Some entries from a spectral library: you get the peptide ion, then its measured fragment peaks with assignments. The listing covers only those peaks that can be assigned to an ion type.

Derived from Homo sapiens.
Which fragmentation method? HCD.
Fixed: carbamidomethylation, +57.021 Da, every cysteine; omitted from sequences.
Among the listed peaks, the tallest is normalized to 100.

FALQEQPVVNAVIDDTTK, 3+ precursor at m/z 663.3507
101.071 22 imm Q
120.081 100 imm F
129.103 43 y1-H2O
130.087 16 y1-NH3
147.113 26 y1
191.118 14 a2
219.113 21 b2
248.162 11 y2
285.156 19 int. VNA
313.187 10 int. ALQ
349.208 14 y3
384.225 10 int. VVNA
464.236 15 y4
579.263 29 y5
589.295 12 b5
692.345 60 y6
700.333 11 b6-NH3
717.357 38 b6
791.415 29 y7
862.452 15 y8
913.476 12 b8
976.497 33 y9
1075.567 17 y10
Estimated confidence: near certain

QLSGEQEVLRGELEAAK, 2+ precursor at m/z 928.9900
129.103 10 y1-H2O
130.087 3 y1-NH3
147.114 11 y1
214.156 10 a2
218.151 10 y2
242.150 7 b2
243.133 2 int. EL
258.109 2 int. EQ
274.104 2 int. SGE
289.190 14 y3
311.172 2 b3-H2O
312.156 2 b3-NH3
329.187 2 b3
418.231 3 y4
531.315 3 y5
671.878 3 y12^2+
717.387 4 y7
755.332 2 b7-NH3
808.421 10 y15^2+
811.913 3 b15-NH3^2+
820.407 3 b15^2+
846.931 3 b16-H2O^2+
864.971 2 y16^2+
873.470 2 y8
919.986 35 precursor-H2O^2+
920.483 100 precursor-NH3^2+
986.567 3 y9
1309.659 7 b12-NH3
1326.659 2 b12
1342.738 3 y12
1551.770 6 b14-NH3
1615.848 7 y15
Estimated confidence: very likely

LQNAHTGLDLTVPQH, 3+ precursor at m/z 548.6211
110.072 15 imm H
156.077 45 y1
173.128 7 int. TV-CO
187.144 2 int. LT-CO
197.128 3 int. VP
198.125 1 int. PQ-CO
201.124 10 int. TV
215.139 5 int. LT
225.123 11 b2-NH3
226.118 16 int. PQ
229.118 2 int. LD
239.114 2 int. HT
242.150 20 b2
267.108 3 y2-NH3
284.135 2 y2
323.145 2 int. NAH
325.187 2 int. VPQ
363.177 7 y3-H2O
381.188 100 y3
475.741 2 b9^2+
480.257 20 y4
532.284 1 b10^2+
564.288 3 b5
581.305 16 y5
676.373 2 y6-H2O
692.850 2 y13-H2O^2+
694.387 7 y6
722.354 2 b7
809.413 3 y7
835.439 3 b8
932.456 2 b9-H2O
950.475 14 b9
1146.582 3 b11-H2O
Estimated confidence: near certain

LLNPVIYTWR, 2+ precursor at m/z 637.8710
136.076 16 imm Y
159.092 6 imm W
169.134 8 int. PV-CO
175.120 9 y1
197.129 9 int. PV
199.181 44 a2
212.104 5 int. NP
227.176 30 b2
228.135 8 int. LN
310.214 3 int. PVI
311.172 9 int. NPV
341.219 13 b3
361.199 4 y2
424.257 3 int. LNPV
462.247 8 y3
467.763 13 y7^2+
524.786 4 y8^2+
625.311 30 y4
738.395 42 y5
837.464 14 y6
917.490 3 y7-NH3
934.517 100 y7
1048.560 39 y8
Estimated confidence: near certain